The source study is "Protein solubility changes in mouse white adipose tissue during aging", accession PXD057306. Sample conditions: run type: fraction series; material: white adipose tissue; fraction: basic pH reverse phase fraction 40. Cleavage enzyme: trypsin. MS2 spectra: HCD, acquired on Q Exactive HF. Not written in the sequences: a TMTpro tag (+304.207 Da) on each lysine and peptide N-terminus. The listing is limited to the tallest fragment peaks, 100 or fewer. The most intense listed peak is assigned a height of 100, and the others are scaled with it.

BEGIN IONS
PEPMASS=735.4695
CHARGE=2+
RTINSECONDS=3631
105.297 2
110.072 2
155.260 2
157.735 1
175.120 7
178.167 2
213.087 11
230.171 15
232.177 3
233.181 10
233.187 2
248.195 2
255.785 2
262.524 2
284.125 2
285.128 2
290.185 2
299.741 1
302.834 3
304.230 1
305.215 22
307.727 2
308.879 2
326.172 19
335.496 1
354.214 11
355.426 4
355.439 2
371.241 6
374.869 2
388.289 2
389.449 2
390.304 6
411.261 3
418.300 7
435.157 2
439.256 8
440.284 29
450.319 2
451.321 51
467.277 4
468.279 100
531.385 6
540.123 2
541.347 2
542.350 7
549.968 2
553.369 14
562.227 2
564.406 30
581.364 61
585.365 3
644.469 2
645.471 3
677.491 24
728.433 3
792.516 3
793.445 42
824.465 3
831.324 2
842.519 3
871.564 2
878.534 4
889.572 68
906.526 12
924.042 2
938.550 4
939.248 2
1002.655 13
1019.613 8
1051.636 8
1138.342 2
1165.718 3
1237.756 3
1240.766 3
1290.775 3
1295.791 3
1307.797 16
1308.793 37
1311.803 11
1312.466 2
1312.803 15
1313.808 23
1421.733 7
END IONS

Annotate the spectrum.
y1: 451.32
y2: 564.41
y3: 677.49
y4: 792.52
y5: 889.57
y6: 1002.66
b1: 468.28
b2: 581.36
b4: 793.45
b5: 906.53
b6: 1019.61
y5-H2O: 871.56
a1: 440.28
a2: 553.37
a5: 878.53
int(PD): 213.09
int(LPD): 326.17
int(LPDI): 439.26
intact tag: 305.22

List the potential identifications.
YLPDIIK
ID confidence: secure, 99%
Apparently also in the isolation window: ILLGPEGIPVR (2+), giving y1 175.12, y3 371.24, b2 531.39, y5 541.35, b3 644.47, y8 824.47